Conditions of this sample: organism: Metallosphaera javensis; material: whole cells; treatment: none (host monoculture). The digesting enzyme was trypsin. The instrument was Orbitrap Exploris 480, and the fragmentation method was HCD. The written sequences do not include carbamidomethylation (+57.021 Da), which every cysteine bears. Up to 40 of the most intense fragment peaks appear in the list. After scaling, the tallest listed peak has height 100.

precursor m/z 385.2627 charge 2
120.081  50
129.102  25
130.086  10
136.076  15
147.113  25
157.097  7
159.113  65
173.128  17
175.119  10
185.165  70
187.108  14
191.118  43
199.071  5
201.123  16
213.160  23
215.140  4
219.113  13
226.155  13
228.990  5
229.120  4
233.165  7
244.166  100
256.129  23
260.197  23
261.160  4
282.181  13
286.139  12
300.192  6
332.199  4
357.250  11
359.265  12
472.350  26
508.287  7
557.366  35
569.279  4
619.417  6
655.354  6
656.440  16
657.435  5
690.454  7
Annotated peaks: 147.11 -> y1 +K, 244.17 -> y2 +P, 357.25 -> y3 +L, 557.37 -> y5 +SL, 656.44 -> y6 +V, 213.16 -> b2 +IV, 300.19 -> b3 +S, 129.10 -> y1-H2O, 130.09 -> y1-NH3, 226.16 -> y2-H2O, 282.18 -> b3-H2O, 185.17 -> a2, 159.11 -> internal VS-CO, 173.13 -> internal SL-CO, 187.11 -> internal VS, 201.12 -> internal SL
Potential peptides:
  IVSLLPK (almost certain)
Monoisotopic mass: 768.5109 Da | Precursor mass error: -0.1 ppm | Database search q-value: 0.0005 | Observed mass: 768.511 Da | Residues the ladder does not order: none